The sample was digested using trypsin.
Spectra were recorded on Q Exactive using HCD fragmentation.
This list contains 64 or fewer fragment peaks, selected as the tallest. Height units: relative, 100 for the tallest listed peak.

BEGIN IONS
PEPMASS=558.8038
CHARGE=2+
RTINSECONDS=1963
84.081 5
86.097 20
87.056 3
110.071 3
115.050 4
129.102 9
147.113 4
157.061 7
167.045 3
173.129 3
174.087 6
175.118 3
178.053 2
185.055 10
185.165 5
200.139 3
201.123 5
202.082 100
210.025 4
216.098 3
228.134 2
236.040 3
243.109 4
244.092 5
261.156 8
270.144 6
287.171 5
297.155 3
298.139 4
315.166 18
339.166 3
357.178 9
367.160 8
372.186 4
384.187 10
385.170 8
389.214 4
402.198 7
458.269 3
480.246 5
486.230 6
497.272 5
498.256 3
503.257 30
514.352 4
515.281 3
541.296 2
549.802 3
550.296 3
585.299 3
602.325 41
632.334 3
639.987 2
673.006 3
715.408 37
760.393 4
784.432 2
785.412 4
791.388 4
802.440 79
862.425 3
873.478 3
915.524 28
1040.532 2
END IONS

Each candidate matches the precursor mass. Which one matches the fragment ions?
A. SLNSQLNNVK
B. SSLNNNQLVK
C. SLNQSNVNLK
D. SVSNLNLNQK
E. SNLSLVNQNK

SNLSLVNQNK (E).

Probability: 0.99
Fragment annotation:
y1: 147.11
y2: 261.16
y3: 389.21
y4: 503.26
y5: 602.33
y6: 715.41
y7: 802.44
y8: 915.52
y8 2+: 458.27
b2: 202.08
b3: 315.17
b4: 402.20
b5: 515.28
y1-H2O: 129.10
y3-NH3: 372.19
y4-NH3: 486.23
y5-NH3: 585.30
y7-H2O: 784.43
y7-NH3: 785.41
b2-NH3: 185.06
b3-H2O: 297.16
b3-NH3: 298.14
b4-H2O: 384.19
b4-NH3: 385.17
b5-H2O: 497.27
b5-NH3: 498.26
a2: 174.09
a3: 287.17
precursor-H2O 2+: 549.80
precursor-NH3 2+: 550.30
int(LS-CO): 173.13
int(NL-CO): 200.14
int(LS): 201.12
int(NL): 228.13
int(NQ): 243.11
imm(K-NH3): 84.08
imm(L/I): 86.10
imm(N): 87.06